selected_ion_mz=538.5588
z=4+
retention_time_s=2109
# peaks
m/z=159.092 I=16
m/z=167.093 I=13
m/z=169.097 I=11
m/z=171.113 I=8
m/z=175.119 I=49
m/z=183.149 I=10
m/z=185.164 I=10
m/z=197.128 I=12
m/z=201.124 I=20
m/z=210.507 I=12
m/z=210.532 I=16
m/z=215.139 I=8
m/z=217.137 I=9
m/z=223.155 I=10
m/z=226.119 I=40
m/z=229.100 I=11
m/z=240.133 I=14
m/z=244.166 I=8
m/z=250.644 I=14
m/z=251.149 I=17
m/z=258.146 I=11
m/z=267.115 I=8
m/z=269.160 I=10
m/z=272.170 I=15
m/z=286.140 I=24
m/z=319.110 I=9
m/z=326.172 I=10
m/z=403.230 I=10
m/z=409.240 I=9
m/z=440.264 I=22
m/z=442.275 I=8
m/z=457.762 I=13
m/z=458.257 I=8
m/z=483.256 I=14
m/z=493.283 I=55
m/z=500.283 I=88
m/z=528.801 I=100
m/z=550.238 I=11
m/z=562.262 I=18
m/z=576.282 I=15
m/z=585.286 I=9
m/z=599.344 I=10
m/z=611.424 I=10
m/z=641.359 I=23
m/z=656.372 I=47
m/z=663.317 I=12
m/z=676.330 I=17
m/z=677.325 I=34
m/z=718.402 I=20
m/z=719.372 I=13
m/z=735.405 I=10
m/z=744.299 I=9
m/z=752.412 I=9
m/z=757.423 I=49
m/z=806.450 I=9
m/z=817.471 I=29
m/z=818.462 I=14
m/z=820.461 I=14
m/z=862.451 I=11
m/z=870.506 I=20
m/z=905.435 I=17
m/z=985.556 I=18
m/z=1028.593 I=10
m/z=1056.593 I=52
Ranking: {"HLVRPDVPAAPQLTGVPLDR": "high, 99%"}
Elemental formula: C96H159N29O27 | Share of listed intensity explained: 61% | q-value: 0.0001 | Protein: 2-oxoglutarate dehydrogenase, mitochondrial (TGGT1_244200, S7UEM2) | Position in protein: 662-681 | Stretches of unproven order: H1-L2, V3-D6, P11-Q12, L18-D19
Peak labels: 169.097: PA internal, 175.119: y1, 197.128: VP internal, 215.139: LT internal, 223.155: a2, 226.119: PQ internal, 240.133: PAA internal, 250.644: y4 2+, 251.149: b2, 258.146: TGV internal, 326.172: PLD internal, 403.230: y3, 409.240: b7 2+, 457.762: b8 2+, 483.256: y4-NH3, 493.283: b9 2+, 500.283: y4, 528.801: b10 2+, 599.344: y5, 641.359: b12 2+, 656.372: y6, 718.402: b6, 757.423: y7, 817.471: b7, 870.506: y8, 985.556: b9, 1056.593: b10

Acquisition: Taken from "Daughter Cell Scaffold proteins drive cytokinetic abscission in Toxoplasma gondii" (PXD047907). The sample originates from Toxoplasma gondii GT1. Sample conditions: material: tachyzoites. The protein sample was treated with trypsin for digestion. The mass spectrometer was Q Exactive.